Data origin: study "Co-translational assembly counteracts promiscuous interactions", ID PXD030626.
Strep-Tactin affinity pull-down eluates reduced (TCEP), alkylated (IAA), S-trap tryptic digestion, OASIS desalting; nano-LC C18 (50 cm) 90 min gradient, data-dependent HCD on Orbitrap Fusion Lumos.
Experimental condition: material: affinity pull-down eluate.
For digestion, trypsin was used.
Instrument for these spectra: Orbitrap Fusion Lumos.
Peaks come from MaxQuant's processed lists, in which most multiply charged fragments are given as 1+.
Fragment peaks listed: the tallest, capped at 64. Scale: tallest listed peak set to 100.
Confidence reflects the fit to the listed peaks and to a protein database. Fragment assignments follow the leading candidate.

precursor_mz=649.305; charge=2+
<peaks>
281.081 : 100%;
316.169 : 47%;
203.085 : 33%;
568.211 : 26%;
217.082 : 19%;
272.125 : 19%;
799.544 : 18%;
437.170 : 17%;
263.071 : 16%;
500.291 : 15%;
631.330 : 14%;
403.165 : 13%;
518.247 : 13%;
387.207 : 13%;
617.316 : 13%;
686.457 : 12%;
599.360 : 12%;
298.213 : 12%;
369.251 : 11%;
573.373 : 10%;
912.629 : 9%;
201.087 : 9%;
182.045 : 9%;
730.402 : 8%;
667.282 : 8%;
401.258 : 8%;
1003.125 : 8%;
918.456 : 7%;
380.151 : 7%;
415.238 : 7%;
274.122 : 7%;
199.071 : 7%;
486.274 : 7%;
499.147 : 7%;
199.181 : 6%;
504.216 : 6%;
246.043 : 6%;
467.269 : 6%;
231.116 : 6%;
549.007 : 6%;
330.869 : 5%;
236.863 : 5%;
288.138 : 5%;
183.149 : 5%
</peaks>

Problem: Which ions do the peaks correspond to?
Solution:
281.081: y(2) +DM(+15.99)
380.151: y(3) +V
437.170: y(4) +G
568.211: y(5) +M
667.282: y(6) +V
203.085: b(2) +MA
316.169: b(3) +L
500.291: b(5) +LA
631.330: b(6) +M
730.402: b(7) +V
918.456: b(9) +MG
217.082: y(2)-CH4SO
263.071: y(2)-H2O
504.216: y(5)-CH4SO
231.116: internal MV
272.125: internal GVD
288.138: internal VMG
298.213: internal ALL
369.251: internal ALLA
387.207: internal VMGV
403.165: internal MGVD
415.238: internal LAMV

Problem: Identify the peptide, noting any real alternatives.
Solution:
* MALLAMVMGVDM(+15.99): 99%

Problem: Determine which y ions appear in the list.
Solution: y2, y3, y4, y5 and y6.

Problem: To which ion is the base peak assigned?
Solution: m/z 281.081 is labelled y(2), which refers to the last 2 residues (DM), charge 1+.